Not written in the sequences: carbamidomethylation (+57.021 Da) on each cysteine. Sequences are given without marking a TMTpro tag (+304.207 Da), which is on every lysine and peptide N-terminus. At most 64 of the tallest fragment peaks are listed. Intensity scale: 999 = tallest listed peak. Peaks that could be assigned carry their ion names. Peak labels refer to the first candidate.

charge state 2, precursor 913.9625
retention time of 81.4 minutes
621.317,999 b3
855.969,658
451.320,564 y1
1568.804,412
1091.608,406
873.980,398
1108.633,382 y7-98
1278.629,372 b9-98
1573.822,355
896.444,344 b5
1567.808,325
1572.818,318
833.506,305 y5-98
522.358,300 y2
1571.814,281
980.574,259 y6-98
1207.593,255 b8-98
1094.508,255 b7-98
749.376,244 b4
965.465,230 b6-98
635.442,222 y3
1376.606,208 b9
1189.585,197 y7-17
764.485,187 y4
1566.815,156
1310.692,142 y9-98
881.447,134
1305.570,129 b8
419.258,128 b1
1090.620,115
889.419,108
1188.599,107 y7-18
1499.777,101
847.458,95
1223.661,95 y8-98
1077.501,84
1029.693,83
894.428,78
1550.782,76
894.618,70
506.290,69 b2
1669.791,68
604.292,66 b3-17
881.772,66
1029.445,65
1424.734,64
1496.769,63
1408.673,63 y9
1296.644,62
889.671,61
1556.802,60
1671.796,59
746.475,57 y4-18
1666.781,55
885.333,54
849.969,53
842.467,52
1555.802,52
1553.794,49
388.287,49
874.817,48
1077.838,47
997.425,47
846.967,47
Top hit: NSDQFS[+79.9663]ELAK (almost certain, 99%)
Modifications: phosphorylation on S6
Chemical formula: C64[13C]14H126N15[15N]4O28P
Theoretical neutral mass: 1825.9108 Da
Precursor error: -0.2 ppm
Cleavages seen: 9 of 9
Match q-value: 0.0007
Protein match: Protein phosphatase PPM6, putative (PF3D7_1309200, Q8IEM2)
Observed mass: 1825.910 Da
Order taken from the database: none

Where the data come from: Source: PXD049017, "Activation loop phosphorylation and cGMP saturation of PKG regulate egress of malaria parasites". The sample derives from Plasmodium falciparum 3D7. Sample conditions: strain: 3D7; material: schizonts; treatment: compound 2 for 2 h then washout for 15 min; extract: phosphopeptides (SMOAC TiO2 and Fe-NTA), high pH reversed-phase fraction; tmt mix: PKG-GFP control, pkg T695A and pkg T695E lines (rapamycin treated), 3 biological x 2 technical replicates; fraction: 4. Proteolysis was carried out with trypsin. Acquisition details: instrument Orbitrap Eclipse, fragmentation CID.